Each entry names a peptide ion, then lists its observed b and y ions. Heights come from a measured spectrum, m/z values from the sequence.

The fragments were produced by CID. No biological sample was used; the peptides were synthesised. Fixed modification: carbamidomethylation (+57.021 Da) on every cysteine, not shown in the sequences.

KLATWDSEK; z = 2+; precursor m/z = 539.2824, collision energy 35
picco 207.6392 int. 1 b4 2+
picco 242.1863 int. 6 b2
picco 276.1554 int. 1 y2
picco 313.2234 int. 3 b3
picco 332.6505 int. 1 y5 2+
picco 358.1923 int. 1 b6 2+
picco 363.1874 int. 38 y3
picco 383.1743 int. 1 y6 2+
picco 414.2711 int. 3 b4
picco 466.2296 int. 2 b8 2+
picco 475.2349 int. 1 y8 2+
picco 478.2144 int. 6 y4
picco 600.3504 int. 3 b5
picco 664.2937 int. 11 y5
picco 715.3774 int. 41 b6
picco 765.3414 int. 22 y6
picco 802.4094 int. 2 b7
picco 836.3785 int. 100 y7
picco 931.4520 int. 21 b8
picco 949.4625 int. 98 y8

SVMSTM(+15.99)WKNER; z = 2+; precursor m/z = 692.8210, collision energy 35
picco 304.1616 int. 5 y2
picco 318.1482 int. 3 b3
picco 366.6930 int. 1 y5 2+
picco 405.1802 int. 3 b4
picco 418.2045 int. 26 y3
picco 440.2107 int. 5 y6 2+
picco 484.2224 int. 1 b8 2+
picco 490.7346 int. 4 y7 2+
picco 506.2279 int. 3 b5
picco 534.2505 int. 30 y8 2+
picco 541.2439 int. 2 b9 2+
picco 546.2994 int. 22 y4
picco 599.7708 int. 100 y9 2+
picco 649.3050 int. 12 y10 2+
picco 653.2633 int. 11 b6
picco 732.3787 int. 29 y5
picco 839.3427 int. 4 b7
picco 879.4141 int. 19 y6
picco 967.4376 int. 5 b8
picco 980.4619 int. 16 y7
picco 1067.4939 int. 26 y8
picco 1081.4805 int. 3 b9
picco 1198.5343 int. 19 y9
picco 1210.5231 int. 14 b10

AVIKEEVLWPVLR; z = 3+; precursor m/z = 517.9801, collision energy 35
picco 171.1128 int. 2 b2
picco 175.1190 int. 1 y1
picco 194.1394 int. 1 y3 2+
picco 206.6496 int. 1 b4 2+
picco 242.6657 int. 27 y4 2+
picco 271.1708 int. 1 b5 2+
picco 284.1969 int. 1 b3
picco 288.2030 int. 3 y2
picco 335.6921 int. 22 b6 2+
picco 335.7054 int. 22 y5 2+
picco 385.2263 int. 3 b7 2+
picco 387.2714 int. 5 y3
picco 392.2474 int. 8 y6 2+
picco 412.2918 int. 1 b4
picco 441.7684 int. 21 b8 2+
picco 441.7816 int. 21 y7 2+
picco 484.3242 int. 100 y4
picco 506.3029 int. 2 y8 2+
picco 534.8080 int. 41 b9 2+
picco 541.3344 int. 1 b5
picco 583.3344 int. 4 b10 2+
picco 632.8687 int. 1 b11 2+
picco 634.8717 int. 1 y10 2+
picco 670.3770 int. 28 b6
picco 670.4035 int. 28 y5
picco 691.4138 int. 14 y11 2+
picco 740.9479 int. 1 y12 2+
picco 769.4454 int. 20 b7
picco 783.4875 int. 3 y6
picco 882.5295 int. 40 b8
picco 882.5560 int. 40 y7
picco 1068.6088 int. 9 b9
picco 1140.6411 int. 1 y9
picco 1264.7300 int. 1 b11

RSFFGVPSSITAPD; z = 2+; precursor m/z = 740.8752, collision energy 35
picco 231.0975 int. 27 y2
picco 244.1404 int. 1 b2
picco 302.1347 int. 4 y3
picco 391.2088 int. 1 b3
picco 396.2136 int. 1 b7 2+
picco 403.1823 int. 3 y4
picco 483.2456 int. 1 b9 2+
picco 516.2664 int. 2 y5
picco 538.2772 int. 3 b4
picco 590.3115 int. 6 b11 2+
picco 595.2987 int. 2 b5
picco 603.2985 int. 8 y6
picco 625.8300 int. 27 b12 2+
picco 674.3564 int. 17 b13 2+
picco 690.3304 int. 3 y7
picco 694.3671 int. 60 b6
picco 787.3832 int. 51 y8
picco 791.4199 int. 1 b7
picco 878.4519 int. 2 b8
picco 886.4517 int. 1 y9
picco 943.4731 int. 2 y10
picco 965.4839 int. 2 b9
picco 1078.5680 int. 15 b10
picco 1090.5415 int. 3 y11
picco 1179.6157 int. 9 b11
picco 1237.6100 int. 1 y12
picco 1250.6528 int. 100 b12
picco 1324.6420 int. 1 y13
picco 1347.7056 int. 1 b13

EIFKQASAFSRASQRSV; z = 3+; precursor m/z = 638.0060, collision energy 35
picco 181.1133 int. 1 y3 2+
picco 205.1183 int. 1 y2
picco 243.1339 int. 3 b2
picco 245.1426 int. 1 y4 2+
picco 288.6586 int. 1 y5 2+
picco 324.1772 int. 1 y6 2+
picco 359.2001 int. 1 b6 2+
picco 361.2194 int. 1 y3
picco 390.2024 int. 2 b3
picco 402.2278 int. 2 y7 2+
picco 438.2347 int. 1 b8 2+
picco 445.7438 int. 4 y8 2+
picco 489.2780 int. 2 y4
picco 518.2973 int. 3 b4
picco 519.2780 int. 12 y9 2+
picco 554.7965 int. 14 y10 2+
picco 555.2849 int. 14 b10 2+
picco 576.3100 int. 6 y5
picco 598.3126 int. 53 y11 2+
picco 633.8311 int. 11 y12 2+
picco 646.3559 int. 2 b5
picco 647.3471 int. 5 y6
picco 668.8541 int. 1 b12 2+
picco 697.8604 int. 100 y13 2+
picco 712.3701 int. 4 b13 2+
picco 717.3930 int. 2 b6
picco 761.9079 int. 54 y14 2+
picco 776.3994 int. 1 b14 2+
picco 803.4482 int. 1 y7
picco 804.4250 int. 1 b7
picco 835.4421 int. 80 y15 2+
picco 854.4499 int. 1 b15 2+
picco 875.4622 int. 2 b8
picco 890.4802 int. 1 y8
picco 891.9841 int. 1 y16 2+
picco 897.9659 int. 3 b16 2+
picco 1022.5306 int. 1 b9
picco 1108.5858 int. 1 y10
picco 1109.5626 int. 1 b10
picco 1266.6549 int. 1 y12

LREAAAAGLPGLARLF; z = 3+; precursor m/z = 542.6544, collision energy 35
picco 166.0863 int. 1 y1
picco 200.1212 int. 1 b3 2+
picco 270.1924 int. 1 b2
picco 271.1583 int. 1 b5 2+
picco 279.1703 int. 2 y2
picco 306.6768 int. 1 b6 2+
picco 310.2000 int. 1 y5 2+
picco 338.7107 int. 1 y6 2+
picco 342.1954 int. 1 b7 2+
picco 370.7061 int. 4 b8 2+
picco 387.2371 int. 100 y7 2+
picco 399.2350 int. 1 b3
picco 427.2481 int. 51 b9 2+
picco 435.2714 int. 4 y3
picco 443.7791 int. 1 y8 2+
picco 470.2722 int. 1 b4
picco 472.2898 int. 1 y9 2+
picco 475.7745 int. 5 b10 2+
picco 504.2853 int. 4 b11 2+
picco 506.3085 int. 7 y4
picco 543.3269 int. 1 y11 2+
picco 560.8273 int. 6 b12 2+
picco 596.3458 int. 4 b13 2+
picco 612.3464 int. 1 b6
picco 619.3926 int. 2 y5
picco 674.3964 int. 15 b14 2+
picco 676.4141 int. 5 y6
picco 678.8853 int. 1 y14 2+
picco 683.3835 int. 1 b7
picco 730.9384 int. 15 b15 2+
picco 740.4050 int. 12 b8
picco 756.9359 int. 1 y15 2+
picco 773.4669 int. 47 y7
picco 853.4890 int. 35 b9
picco 886.5509 int. 1 y8
picco 943.5724 int. 1 y9
picco 1007.5632 int. 1 b11
picco 1014.6095 int. 1 y10

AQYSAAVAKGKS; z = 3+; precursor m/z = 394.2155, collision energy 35
picco 200.1030 int. 15 b2
picco 210.1343 int. 1 y4 2+
picco 234.1448 int. 1 y2
picco 245.6528 int. 1 y5 2+
picco 291.1663 int. 1 y3
picco 295.1870 int. 1 y6 2+
picco 330.7056 int. 1 y7 2+
picco 363.1663 int. 2 b3
picco 366.2242 int. 2 y8 2+
picco 409.7402 int. 9 y9 2+
picco 419.2613 int. 1 y4
picco 445.7402 int. 1 b9 2+
picco 450.1983 int. 1 b4
picco 474.2509 int. 1 b10 2+
picco 490.2984 int. 3 y5
picco 491.2718 int. 100 y10 2+
picco 521.2354 int. 1 b5
picco 538.2984 int. 1 b11 2+
picco 555.3011 int. 2 y11 2+
picco 589.3668 int. 1 y6
picco 592.2725 int. 1 b6
picco 660.4039 int. 1 y7
picco 691.3409 int. 1 b7
picco 731.4410 int. 1 y8
picco 762.3781 int. 1 b8
picco 818.4730 int. 1 y9
picco 890.4730 int. 1 b9

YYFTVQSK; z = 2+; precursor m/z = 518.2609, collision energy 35
picco 147.1128 int. 1 y1
picco 231.1396 int. 1 y4 2+
picco 234.1448 int. 2 y2
picco 327.1339 int. 34 b2
picco 355.1976 int. 1 y6 2+
picco 362.2034 int. 3 y3
picco 436.7292 int. 1 y7 2+
picco 461.2718 int. 5 y4
picco 474.2024 int. 6 b3
picco 562.3195 int. 16 y5
picco 575.2500 int. 2 b4
picco 674.3184 int. 1 b5
picco 709.3879 int. 100 y6
picco 802.3770 int. 1 b6
picco 872.4512 int. 4 y7
picco 889.4091 int. 1 b7